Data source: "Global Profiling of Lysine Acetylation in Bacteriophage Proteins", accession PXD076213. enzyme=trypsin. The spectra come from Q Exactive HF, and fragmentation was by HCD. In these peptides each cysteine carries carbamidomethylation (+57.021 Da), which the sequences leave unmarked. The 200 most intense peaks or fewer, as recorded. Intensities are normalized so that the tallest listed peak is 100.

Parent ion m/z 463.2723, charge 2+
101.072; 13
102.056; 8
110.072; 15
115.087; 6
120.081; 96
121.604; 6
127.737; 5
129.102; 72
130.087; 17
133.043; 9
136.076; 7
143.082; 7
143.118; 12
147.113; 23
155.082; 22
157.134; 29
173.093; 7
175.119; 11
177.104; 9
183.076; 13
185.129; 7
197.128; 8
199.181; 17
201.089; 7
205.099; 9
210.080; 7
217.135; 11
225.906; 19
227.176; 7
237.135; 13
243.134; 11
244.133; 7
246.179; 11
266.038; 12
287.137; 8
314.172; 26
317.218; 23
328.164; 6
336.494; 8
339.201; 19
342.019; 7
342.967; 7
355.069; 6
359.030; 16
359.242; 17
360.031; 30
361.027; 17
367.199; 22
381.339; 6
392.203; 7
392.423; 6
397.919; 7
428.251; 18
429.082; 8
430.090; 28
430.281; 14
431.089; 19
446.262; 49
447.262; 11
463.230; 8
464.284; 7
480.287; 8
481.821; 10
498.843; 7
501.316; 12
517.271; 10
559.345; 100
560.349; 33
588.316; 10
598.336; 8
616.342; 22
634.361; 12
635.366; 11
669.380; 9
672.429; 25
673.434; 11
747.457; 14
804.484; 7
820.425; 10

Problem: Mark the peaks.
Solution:
- y(1) +K, 147.113
- y(2) +V, 246.179
- y(3) +A, 317.218
- y(4) +E, 446.262
- y(5) +L, 559.345
- y(6) +L, 672.429
- b(2) +[Gln->pyro-Glu]-QA, 183.076
- b(4) +AL, 367.199
- b(5) +L, 480.287
- y(1)-H2O, 129.102
- y(1)-NH3, 130.087
- y(4)-H2O, 428.251
- a(2), 155.082
- a(4), 339.201
- internal LEA, 314.172
- imm(Q), 101.072
- imm(E), 102.056
- y(4) iso1, 447.262
- y(5) iso1, 560.349
- y(6) iso1, 673.434

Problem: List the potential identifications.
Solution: [Gln->pyro-Glu]-QAALLEAVK
Reliability: confident